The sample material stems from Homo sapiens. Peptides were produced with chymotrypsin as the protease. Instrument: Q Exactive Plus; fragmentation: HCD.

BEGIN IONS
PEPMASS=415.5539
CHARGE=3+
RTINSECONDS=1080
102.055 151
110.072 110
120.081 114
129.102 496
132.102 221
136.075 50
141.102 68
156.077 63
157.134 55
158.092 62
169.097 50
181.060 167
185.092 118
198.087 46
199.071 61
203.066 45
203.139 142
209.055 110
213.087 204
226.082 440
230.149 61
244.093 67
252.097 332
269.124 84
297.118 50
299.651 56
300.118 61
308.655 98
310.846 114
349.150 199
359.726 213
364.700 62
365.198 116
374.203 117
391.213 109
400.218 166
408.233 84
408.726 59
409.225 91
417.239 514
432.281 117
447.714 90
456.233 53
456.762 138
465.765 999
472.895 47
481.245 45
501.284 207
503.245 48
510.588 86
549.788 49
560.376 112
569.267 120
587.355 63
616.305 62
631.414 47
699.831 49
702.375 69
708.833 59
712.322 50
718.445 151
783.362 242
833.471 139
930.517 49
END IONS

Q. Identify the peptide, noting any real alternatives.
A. ENAPDSAKTKAL
Conf.: 99%

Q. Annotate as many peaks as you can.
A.
- 465.765: y9++
- 417.239: y8++
- 226.082: b2-H2O
- 132.102: y1
- 359.726: y7++
- 501.284: y10++
- 213.087: internal PD
- 102.055: a1
- 718.445: y7
- 203.139: y2
- 833.471: y8
- 456.762: y9-H2O++
- 185.092: internal PD-CO
- 432.281: y4
- 310.846: y9+++
- 560.376: y5
- 408.233: y8-H2O++
- 141.102: internal AP-CO
- 244.093: b2
- 230.149: internal KT
- 300.118: internal PDS
- 408.726: y8-NH3++
- 169.097: internal AP
- 297.118: b3-H2O
- 549.788: y11-NH3++
- 930.517: y9
- 631.414: y6
- 203.066: internal DS